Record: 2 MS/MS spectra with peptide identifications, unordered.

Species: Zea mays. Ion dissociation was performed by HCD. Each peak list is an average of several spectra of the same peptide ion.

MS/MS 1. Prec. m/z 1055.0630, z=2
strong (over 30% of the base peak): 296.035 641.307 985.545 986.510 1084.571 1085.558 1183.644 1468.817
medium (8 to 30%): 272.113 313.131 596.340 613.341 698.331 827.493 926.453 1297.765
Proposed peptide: LDPSEVGDIVVGTVLAPGSQR
Probability correct: 90%
Modified residues: none
Molecular formula: C91H153N25O32
Matched intensity: 73%
Bonds covered: 6 of 20
Ions assigned:
y10 985.545
y11 1084.571
y12 1183.644
y15 1468.817
y11+i 1085.558
b6 641.307
b9 926.453
y8 827.493
b7 698.331

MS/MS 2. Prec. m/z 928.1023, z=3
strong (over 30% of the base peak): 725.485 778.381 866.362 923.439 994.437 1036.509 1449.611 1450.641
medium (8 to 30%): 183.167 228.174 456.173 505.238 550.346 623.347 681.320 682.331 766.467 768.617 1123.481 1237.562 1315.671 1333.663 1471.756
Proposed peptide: NSVWGHLELPLSPDNEESIC(cam)QAMR
Probability correct: 90%
Modified residues: carbamidomethylation on C20
Molecular formula: C118H184N34O40S2
Matched intensity: 66%
Bonds covered: 9 of 23
Ions assigned:
b9 1036.509
b8 923.439
y8 994.437
y12 1449.611
y6 778.381
y9 1123.481
y10 1237.562
y4 505.238
b6 681.320
PDNE internal 456.173
b12-H2O 1315.671
b12 1333.663
b6+i 682.331